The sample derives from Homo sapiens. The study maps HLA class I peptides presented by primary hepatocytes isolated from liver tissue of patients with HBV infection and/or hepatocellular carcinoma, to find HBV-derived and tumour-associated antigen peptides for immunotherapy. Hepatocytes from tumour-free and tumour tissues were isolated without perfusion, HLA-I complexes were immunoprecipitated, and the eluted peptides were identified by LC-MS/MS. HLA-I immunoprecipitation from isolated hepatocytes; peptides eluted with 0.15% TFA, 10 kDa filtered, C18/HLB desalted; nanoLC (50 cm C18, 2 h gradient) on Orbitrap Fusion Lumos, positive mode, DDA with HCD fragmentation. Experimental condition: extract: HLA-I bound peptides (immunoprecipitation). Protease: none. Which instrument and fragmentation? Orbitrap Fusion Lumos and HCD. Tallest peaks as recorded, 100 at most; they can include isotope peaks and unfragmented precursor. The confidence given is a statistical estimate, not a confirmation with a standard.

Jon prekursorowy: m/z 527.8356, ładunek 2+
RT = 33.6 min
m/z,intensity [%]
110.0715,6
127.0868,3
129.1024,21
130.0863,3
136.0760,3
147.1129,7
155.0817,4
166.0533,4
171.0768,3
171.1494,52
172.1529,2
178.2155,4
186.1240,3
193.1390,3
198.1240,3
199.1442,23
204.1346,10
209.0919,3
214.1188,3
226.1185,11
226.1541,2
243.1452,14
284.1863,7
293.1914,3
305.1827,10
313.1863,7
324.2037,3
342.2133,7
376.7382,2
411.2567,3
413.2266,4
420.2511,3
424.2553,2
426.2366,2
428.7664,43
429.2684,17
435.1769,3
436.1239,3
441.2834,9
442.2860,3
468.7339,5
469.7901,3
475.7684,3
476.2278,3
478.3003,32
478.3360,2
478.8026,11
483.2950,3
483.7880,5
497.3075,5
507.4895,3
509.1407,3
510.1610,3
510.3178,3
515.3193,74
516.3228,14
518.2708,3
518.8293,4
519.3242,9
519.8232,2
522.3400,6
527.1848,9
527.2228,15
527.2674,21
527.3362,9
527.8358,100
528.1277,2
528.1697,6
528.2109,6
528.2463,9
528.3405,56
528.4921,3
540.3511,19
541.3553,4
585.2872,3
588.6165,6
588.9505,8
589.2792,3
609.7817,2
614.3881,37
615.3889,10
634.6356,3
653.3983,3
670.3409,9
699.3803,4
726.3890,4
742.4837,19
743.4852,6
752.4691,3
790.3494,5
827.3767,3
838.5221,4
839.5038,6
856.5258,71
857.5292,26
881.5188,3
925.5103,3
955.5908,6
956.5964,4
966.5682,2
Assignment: VVNKVPLTGK
ID confidence: 99%
Mods: none; Monoisotopic mass: 1053.6546 Da; Share of listed intensity explained: 70%; Order taken from the database: P6-L7
What each peak is: 527.8358 parent^2+, 515.3193 y5, 856.5258 y8, 171.1494 a2, 428.7664 y8^2+, 614.3881 y6, 478.3003 y9^2+, 857.5292 y8 13C, 199.1442 b2, 129.1024 y1-18, 742.4837 y7, 540.3511 b5, 429.2684 y8^2+ 13C, 516.3228 y5 13C, 243.1452 int. NK, 478.8026 y9^2+ 13C, 305.1827 y3, 204.1346 y2, 615.3889 y6 13C, 441.2834 b4, 519.3242 parent-17^2+, 342.2133 int. VNK, 147.1129 y1, 313.1863 b3, 955.5908 y9, 743.4852 y7 13C, 839.5038 y8-17, 522.3400 b5-18, 497.3075 y5-18, 541.3553 b5 13C, 956.5964 y9 13C, 838.5221 y8-18, 518.8293 parent-18^2+, 214.1188 int. VN, 420.2511 y8-17^2+, 186.1240 y2-18, 442.2860 b4 13C, 130.0863 y1-17, 469.7901 y9-17^2+, 172.1529 a2 13C, 519.8232 parent-17^2+ 13C, 424.2553 b4-17